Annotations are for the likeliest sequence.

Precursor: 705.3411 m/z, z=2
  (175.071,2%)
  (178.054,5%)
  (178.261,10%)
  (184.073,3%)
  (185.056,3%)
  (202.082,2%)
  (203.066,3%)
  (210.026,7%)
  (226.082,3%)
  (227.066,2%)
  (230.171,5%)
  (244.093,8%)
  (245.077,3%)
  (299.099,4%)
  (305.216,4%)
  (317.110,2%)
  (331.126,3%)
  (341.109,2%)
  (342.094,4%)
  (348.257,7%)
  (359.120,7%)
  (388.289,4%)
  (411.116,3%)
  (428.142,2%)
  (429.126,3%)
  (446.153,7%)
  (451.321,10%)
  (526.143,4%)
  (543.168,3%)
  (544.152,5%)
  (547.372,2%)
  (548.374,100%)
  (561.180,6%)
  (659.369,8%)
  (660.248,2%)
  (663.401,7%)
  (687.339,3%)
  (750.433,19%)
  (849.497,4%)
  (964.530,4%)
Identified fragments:
y1 451.321
y2 548.374
y3 663.401
y4 750.433
y5 849.497
y6 964.530
b2 203.066
b3 317.110
b4 446.153
b5 561.180
b6 660.248
b2-H2O 185.056
b3-H2O 299.099
b4-H2O 428.142
b4-NH3 429.126
b5-H2O 543.168
b5-NH3 544.152
a2 175.071
int. SN-H2O 184.073
int. SN 202.082
int. NE-H2O 226.082
int. ED-H2O 227.066
int. NE 244.093
int. ED 245.077
int. SNE 331.126
int. NED-H2O 341.109
int. NED 359.120
cleaved tag 305.216
Suggested sequence: DSNEDVSDPK(tmtpro) (firm)
Calculated monoisotopic mass: 1408.6643 Da | Mass error: +2.4 ppm | Share of listed intensity explained: 78% | Backbone bonds with an ion: 8 of 9 | From protein: von Willebrand factor A domain-containing protein 8 (Vwa8, Q8CC88) | Protein's organism: Mus musculus | Measured neutral mass: 1408.668 Da | Order not fixed by the main ion series: D1-S2

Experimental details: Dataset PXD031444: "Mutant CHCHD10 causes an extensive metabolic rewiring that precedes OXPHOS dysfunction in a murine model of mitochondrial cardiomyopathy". The sample is from Mus musculus. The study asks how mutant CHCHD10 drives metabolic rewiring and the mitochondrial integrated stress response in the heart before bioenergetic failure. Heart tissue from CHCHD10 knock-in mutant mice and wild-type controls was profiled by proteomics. Recorded for this sample: material: heart. The proteins were cleaved with trypsin. Instrument: Orbitrap Fusion Lumos, HCD.